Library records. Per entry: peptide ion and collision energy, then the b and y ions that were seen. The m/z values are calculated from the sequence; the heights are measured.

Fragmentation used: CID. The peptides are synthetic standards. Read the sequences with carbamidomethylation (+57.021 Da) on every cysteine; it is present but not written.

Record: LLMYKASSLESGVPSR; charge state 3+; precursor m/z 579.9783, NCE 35
175.119	1	y1
180.106	1	y3²⁺
227.175	15	b2
229.640	1	y4²⁺
258.150	1	y5²⁺
262.151	1	y2
301.666	4	y6²⁺
325.191	1	b5²⁺
358.216	5	b3
359.204	55	y3
366.188	2	y7²⁺
404.225	1	b7²⁺
458.272	12	y4
466.246	2	y9²⁺
504.283	5	b9²⁺
515.294	27	y5
521.279	4	b4
545.280	3	y11²⁺
568.805	33	b10²⁺
602.326	30	y6
609.328	4	y12²⁺
612.321	21	b11²⁺
640.831	14	b12²⁺
649.374	2	b5
690.366	51	b13²⁺
690.859	51	y13²⁺
720.411	2	b6
731.368	12	y7
738.892	3	b14²⁺
756.380	100	y14²⁺
782.408	1	b15²⁺
807.443	4	b7
812.922	3	y15²⁺
844.452	1	y8
894.475	3	b8
931.484	1	y9
1007.559	5	b9
1018.516	1	y10
1089.553	1	y11
1136.602	3	b10
1223.634	1	b11
1280.656	2	b12
1379.724	1	b13
1380.712	1	y13

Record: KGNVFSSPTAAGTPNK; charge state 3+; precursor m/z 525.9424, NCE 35
147.113	1	y1
179.608	1	y3²⁺
186.124	1	b2
200.121	1	b4²⁺
230.132	1	y4²⁺
261.156	4	y2
273.655	2	b5²⁺
294.161	3	y6²⁺
300.167	1	b3
317.171	2	b6²⁺
329.680	16	y7²⁺
358.208	18	y3
360.687	1	b7²⁺
380.203	1	y8²⁺
399.235	21	b4
409.214	3	b8²⁺
428.730	30	y9²⁺
459.738	40	b9²⁺
516.278	100	y5
530.775	63	b11²⁺
546.303	14	b5
559.285	32	b12²⁺
587.315	82	y6
589.296	8	y12²⁺
609.809	12	b13²⁺
633.336	15	b6
658.336	27	b14²⁺
658.352	27	y7
715.357	13	b15²⁺
720.367	57	b7
724.362	5	y15²⁺
759.400	4	y8
817.420	3	b8
856.452	2	y9
918.468	15	b9
943.484	1	y10
989.505	8	b10
1030.516	1	y11
1060.542	1	b11
1177.585	1	y12
1218.611	1	b13

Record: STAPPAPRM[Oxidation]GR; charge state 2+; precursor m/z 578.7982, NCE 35
175.119	3	y1
189.087	1	b2
232.140	4	y2
260.124	2	b3
316.668	2	y5²⁺
352.187	1	y6²⁺
357.177	2	b4
379.176	4	y3
389.714	1	b8²⁺
400.713	4	y7²⁺
449.240	100	y8²⁺
454.230	2	b5
463.232	1	b9²⁺
484.758	20	y9²⁺
491.742	1	b10²⁺
525.267	16	b6
535.277	3	y4
535.282	3	y10²⁺
622.320	1	b7
632.330	10	y5
703.367	2	y6
778.421	7	b8
800.420	7	y7
897.472	5	y8
925.456	1	b9
968.509	1	y9
982.477	6	b10

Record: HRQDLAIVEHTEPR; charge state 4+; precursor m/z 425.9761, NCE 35
141.413	1	b3³⁺
147.587	3	b2²⁺
175.119	6	y1
201.111	2	y3²⁺
211.617	3	b3²⁺
217.450	1	b5³⁺
241.130	1	b6³⁺
269.130	100	b4²⁺
272.172	71	y2
294.167	5	b2
320.164	9	y5²⁺
325.672	30	b5²⁺
351.189	3	y9³⁺
354.861	15	b9³⁺
361.191	38	b6²⁺
384.685	8	y6²⁺
388.884	4	y10³⁺
400.548	22	b10³⁺
401.214	19	y3
417.733	61	b7²⁺
422.226	1	b3
469.912	2	y12³⁺
490.762	12	y8²⁺
502.262	30	y4
509.595	5	b13³⁺
526.280	14	y9²⁺
531.788	29	b9²⁺
537.253	7	b4
582.822	23	y10²⁺
600.318	4	b10²⁺
639.321	6	y5
640.336	3	y11²⁺
650.337	4	b5
704.365	3	y12²⁺
715.363	1	b12²⁺
721.374	8	b6
768.363	3	y6
782.416	1	y13²⁺
834.458	4	b7
867.432	2	y7
933.526	1	b8
980.516	1	y8
1051.553	1	y9
1062.569	1	b9